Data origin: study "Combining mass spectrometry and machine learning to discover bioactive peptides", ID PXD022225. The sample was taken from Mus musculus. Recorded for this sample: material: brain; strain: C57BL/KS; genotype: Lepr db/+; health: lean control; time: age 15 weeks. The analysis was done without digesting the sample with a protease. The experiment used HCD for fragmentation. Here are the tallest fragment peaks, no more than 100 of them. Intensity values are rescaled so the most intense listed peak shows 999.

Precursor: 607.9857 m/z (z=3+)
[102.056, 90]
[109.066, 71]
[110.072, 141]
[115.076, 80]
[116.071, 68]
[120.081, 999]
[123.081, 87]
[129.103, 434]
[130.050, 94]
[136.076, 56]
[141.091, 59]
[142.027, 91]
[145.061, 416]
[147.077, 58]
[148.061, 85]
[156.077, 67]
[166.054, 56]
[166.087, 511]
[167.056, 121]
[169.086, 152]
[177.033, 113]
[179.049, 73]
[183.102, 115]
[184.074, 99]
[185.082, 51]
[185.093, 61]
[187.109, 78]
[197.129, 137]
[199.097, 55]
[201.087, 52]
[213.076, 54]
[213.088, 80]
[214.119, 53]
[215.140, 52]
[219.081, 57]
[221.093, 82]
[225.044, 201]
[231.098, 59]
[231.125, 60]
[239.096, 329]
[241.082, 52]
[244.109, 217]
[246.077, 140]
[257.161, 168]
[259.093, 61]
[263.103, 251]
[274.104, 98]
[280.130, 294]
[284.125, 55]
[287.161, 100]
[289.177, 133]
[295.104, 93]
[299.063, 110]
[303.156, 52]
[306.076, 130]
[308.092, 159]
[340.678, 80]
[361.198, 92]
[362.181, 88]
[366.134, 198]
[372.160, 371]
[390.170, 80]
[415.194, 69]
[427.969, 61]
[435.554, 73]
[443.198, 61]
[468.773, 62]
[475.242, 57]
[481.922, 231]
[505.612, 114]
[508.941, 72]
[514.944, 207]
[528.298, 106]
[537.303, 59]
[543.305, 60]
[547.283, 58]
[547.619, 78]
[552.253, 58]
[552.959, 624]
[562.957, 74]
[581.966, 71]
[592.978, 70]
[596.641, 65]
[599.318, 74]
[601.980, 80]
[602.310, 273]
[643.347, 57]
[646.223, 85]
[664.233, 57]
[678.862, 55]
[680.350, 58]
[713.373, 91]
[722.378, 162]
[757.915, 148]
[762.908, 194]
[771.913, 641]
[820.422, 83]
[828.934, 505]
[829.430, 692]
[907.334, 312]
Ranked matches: {"REEHKKKHPDASVNF": 0.99}
Precursor mass error: +3.9 ppm
Intensity explained: 40%
Backbone bonds with an ion: 10 of 14
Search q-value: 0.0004
Order not shown by the fragments: R1-E3, P9-D10
Interpreted peaks:
immonium E	102.056
immonium H	110.072
immonium F	120.081
y1	166.087
b3-H2O^2	199.097
y2-NH3	263.103
int(DAS)	274.104
y2	280.130
int(PDA)	284.125
b5^2	340.678
b3	415.194
b7^2	468.773
b8-H2O^2	528.298
b8^2	537.303
b4	552.253
precursor-H2O^3	601.980
precursor-NH3^3	602.310
b10^2	643.347
b11^2	678.862
b5	680.350
b12-H2O^2	713.373
b12^2	722.378
b13-H2O^2	762.908
b13^2	771.913
b14-NH3^2	820.422
b14^2	828.934
b14^2 13C	829.430